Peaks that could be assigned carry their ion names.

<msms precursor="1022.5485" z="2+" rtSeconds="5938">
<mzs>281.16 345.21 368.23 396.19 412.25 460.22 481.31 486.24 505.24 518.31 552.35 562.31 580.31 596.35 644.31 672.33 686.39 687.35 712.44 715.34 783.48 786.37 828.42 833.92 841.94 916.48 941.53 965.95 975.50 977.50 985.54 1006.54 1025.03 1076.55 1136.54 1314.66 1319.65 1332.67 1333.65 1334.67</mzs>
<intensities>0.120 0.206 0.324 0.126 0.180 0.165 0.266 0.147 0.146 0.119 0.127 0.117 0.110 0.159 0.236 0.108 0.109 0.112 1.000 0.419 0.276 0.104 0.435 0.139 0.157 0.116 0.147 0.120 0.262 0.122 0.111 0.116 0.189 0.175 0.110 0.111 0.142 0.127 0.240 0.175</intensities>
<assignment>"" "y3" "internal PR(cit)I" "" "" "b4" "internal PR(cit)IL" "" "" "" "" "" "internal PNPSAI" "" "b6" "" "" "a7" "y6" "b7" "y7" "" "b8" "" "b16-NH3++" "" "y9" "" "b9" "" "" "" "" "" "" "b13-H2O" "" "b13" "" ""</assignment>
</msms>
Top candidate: FTPNPSAIFQASAPR(cit)ILNV - 0.90
Calculated monoisotopic mass: 2043.0789 Da
Matched intensity: 57%
Backbone bonds with an ion: 9 of 18
Species: Homo sapiens
Measured neutral mass: 2043.082 Da

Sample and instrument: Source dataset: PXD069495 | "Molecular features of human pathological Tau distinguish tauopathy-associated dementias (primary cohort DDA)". Taxonomy: Homo sapiens. Recorded for this sample: material: cerebral cortex; clinical group: Alzheimer disease; extract: sarkosyl-insoluble fraction. Peptides were generated by digestion with trypsin. Which instrument? timsTOF Pro.